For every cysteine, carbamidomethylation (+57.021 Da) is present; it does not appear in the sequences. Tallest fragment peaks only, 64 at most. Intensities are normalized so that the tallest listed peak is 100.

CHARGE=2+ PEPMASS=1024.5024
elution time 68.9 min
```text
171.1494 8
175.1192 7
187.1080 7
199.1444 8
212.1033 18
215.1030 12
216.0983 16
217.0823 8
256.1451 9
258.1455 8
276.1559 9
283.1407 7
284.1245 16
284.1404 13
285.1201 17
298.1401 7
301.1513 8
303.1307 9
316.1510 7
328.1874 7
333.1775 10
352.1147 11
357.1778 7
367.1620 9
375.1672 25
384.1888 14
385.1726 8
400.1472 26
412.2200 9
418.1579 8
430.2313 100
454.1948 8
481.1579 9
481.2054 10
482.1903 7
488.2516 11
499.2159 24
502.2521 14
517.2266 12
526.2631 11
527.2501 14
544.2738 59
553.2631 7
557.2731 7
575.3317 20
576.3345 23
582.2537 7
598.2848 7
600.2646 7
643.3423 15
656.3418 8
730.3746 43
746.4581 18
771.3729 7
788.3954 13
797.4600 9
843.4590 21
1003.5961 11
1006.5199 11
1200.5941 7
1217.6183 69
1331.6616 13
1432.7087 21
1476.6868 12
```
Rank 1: VDTNSVTNPNYLSVNPGEK, probability 0.99
PTMs: none
Molecular formula: C87H138N24O33
Precursor error: +2.2 ppm
Bonds covered: 14 of 18
Protein match: Autotransporter beta-domain protein (HMPREF0397_0488, D5RBA3)
Identified fragments:
a2 187.1080
int. NP 212.1033
b2 215.1030
int. TN 216.0983
int. DT 217.0823
y2-18 258.1455
y2 276.1559
int. NSV-18 283.1407
int. PGE 284.1245
int. TNS-18 285.1201
b3-18 298.1401
int. NSV 301.1513
int. TNS 303.1307
b3 316.1510
y3 333.1775
int. PNY 375.1672
y4-18 412.2200
int. DTNS 418.1579
y4 430.2313
int. PNYL 488.2516
b5-18 499.2159
b5 517.2266
y5-18 526.2631
y5-17 527.2501
y5 544.2738
b6-18 598.2848
y6 643.3423
y7 730.3746
y8 843.4590
y9 1006.5199
y11-17 1200.5941
y11 1217.6183
y12 1331.6616
y13 1432.7087

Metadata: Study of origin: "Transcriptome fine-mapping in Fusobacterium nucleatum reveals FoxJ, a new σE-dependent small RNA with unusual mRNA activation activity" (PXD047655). Source species: Fusobacterium nucleatum subsp. nucleatum ATCC 23726. The sample: strain: ATCC 23726; material: cells; genome: NZ_CP028109.1. Protein digestion was performed with trypsin. Acquired on Orbitrap Fusion with HCD.